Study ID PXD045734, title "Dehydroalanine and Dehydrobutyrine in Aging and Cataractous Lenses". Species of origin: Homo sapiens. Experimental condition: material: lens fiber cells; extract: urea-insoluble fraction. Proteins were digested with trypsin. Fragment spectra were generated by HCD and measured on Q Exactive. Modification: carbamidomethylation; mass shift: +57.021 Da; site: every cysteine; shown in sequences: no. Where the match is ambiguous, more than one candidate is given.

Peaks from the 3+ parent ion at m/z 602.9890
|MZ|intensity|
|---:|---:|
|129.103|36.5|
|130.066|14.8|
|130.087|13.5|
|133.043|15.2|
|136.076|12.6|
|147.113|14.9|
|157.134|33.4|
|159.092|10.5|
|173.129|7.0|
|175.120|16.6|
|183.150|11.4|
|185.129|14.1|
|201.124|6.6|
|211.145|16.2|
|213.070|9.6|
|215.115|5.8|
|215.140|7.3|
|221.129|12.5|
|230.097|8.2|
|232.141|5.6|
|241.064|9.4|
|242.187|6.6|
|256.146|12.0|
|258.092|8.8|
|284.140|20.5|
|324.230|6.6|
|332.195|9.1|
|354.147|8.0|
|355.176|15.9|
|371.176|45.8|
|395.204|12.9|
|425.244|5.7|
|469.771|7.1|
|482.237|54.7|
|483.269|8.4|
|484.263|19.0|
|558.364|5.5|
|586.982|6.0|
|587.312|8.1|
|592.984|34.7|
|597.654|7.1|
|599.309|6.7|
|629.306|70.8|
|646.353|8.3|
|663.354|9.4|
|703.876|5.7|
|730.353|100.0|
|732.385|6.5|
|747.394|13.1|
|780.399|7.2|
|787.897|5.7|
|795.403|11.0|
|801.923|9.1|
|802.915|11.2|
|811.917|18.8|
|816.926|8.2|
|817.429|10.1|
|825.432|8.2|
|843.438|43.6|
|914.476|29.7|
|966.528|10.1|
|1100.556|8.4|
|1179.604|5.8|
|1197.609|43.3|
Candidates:
#1 ALESPERPFLAILGGAK + a potassium ion in place of a proton (+37.956 Da) (site open) [low, 40%]
#2 something else [low, 60%]
Neutral mass: 1805.945 Da
What each peak is: y1-H2O 129.103 | a2 157.134 | y15++ 811.917 | y1 147.113 | b2 185.129 | y1-NH3 130.087 | y14++ 747.394 | y15-H2O++ 802.915 | b15++ 795.403 | y4 332.195 | y12-H2O++ 646.353 | y2-NH3 201.124 | y13++ 703.876 | y6 558.364